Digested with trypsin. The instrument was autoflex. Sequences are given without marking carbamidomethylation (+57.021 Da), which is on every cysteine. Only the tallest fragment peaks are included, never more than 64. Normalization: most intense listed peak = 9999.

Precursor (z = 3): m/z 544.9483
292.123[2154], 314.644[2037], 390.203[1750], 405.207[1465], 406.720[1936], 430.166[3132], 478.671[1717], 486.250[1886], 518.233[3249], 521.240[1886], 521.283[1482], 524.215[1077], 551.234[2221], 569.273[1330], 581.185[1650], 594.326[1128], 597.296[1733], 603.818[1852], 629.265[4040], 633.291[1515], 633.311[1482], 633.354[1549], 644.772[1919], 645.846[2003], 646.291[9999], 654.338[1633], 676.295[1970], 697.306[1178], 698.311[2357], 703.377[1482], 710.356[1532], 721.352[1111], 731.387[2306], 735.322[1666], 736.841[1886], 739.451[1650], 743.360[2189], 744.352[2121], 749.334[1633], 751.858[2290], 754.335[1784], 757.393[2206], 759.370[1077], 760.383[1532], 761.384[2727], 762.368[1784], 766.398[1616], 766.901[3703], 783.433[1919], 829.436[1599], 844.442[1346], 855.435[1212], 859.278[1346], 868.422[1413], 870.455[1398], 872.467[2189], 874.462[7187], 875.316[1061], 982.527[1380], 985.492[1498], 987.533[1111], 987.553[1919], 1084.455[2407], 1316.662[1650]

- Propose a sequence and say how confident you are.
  {"IKDEFQLLQAQYH": "secure"}

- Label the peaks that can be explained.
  {"y3-NH3": 430.17, "b4": 486.25, "y4": 518.23, "y5-NH3": 629.27, "y5": 646.29, "b6-H2O": 743.36, "b6-NH3": 744.35, "y12-NH3^2": 751.86, "y6": 759.37, "y12^2": 760.38, "b6": 761.38, "y7-NH3": 855.44, "y7": 872.47, "b7": 874.46, "b8": 987.55}

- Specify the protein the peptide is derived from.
  TLE family member 5 (TLE5, Q08117), residues 29 to 41.

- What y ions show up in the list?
  y4, y5, y6, y7 and y12.

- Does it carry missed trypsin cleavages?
  1, namely after K2.

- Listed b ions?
  b4, b6, b7 and b8.